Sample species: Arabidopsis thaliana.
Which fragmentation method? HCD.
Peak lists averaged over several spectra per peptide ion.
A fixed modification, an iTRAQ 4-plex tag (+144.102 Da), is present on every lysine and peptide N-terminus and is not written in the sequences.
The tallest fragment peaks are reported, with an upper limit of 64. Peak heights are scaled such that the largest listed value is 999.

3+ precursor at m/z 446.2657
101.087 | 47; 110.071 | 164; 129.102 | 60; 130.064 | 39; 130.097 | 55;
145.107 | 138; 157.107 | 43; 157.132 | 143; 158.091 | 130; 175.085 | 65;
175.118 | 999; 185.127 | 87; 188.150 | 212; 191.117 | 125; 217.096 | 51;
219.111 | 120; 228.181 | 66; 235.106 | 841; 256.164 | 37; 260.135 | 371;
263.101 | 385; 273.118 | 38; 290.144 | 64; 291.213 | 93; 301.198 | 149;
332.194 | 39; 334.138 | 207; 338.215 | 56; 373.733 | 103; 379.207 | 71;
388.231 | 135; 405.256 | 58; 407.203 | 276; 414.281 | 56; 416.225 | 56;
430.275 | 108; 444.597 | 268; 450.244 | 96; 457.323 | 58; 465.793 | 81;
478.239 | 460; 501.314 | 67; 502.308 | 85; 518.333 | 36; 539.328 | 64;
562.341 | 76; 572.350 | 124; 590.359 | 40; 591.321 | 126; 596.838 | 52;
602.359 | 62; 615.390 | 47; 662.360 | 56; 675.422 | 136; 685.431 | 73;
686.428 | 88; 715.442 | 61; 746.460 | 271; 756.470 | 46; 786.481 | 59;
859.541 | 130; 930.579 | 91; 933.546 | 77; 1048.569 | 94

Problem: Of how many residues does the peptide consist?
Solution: Length: 9 residues.

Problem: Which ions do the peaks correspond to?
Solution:
  175.12 y1+ +R
  290.14 y2+ +D
  562.34 y3+ +K
  675.42 y4+ +L
  338.22 y4++
  746.46 y5+ +A
  373.73 y5++
  859.54 y6+ +L
  430.28 y6++
  930.58 y7+ +A
  465.79 y7++
  539.33 y8++ +F
  260.14 b1+ +D
  407.20 b2+ +F
  478.24 b3+ +A
  591.32 b4+ +L
  662.36 b5+ +A
  157.11 y1-H2O+
  158.09 y1-NH3+
  273.12 y2-NH3+
  379.21 a2+
  450.24 a3+
  157.13 int(AL-CO)
  185.13 int(AL)
  191.12 int(FA-CO)
  219.11 int(FA)
  256.16 int(ALA)
  332.19 int(FAL)
  388.23 int(KD)
  457.32 int(ALK)
  501.31 int(LKD)
  572.35 int(ALKD)
  145.11 cleaved tag

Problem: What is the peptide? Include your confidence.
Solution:
1. DFALALKDR	99%

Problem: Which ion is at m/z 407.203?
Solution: Identity of m/z 407.203: b2+ - the first 2 residues (DF), charge 1+.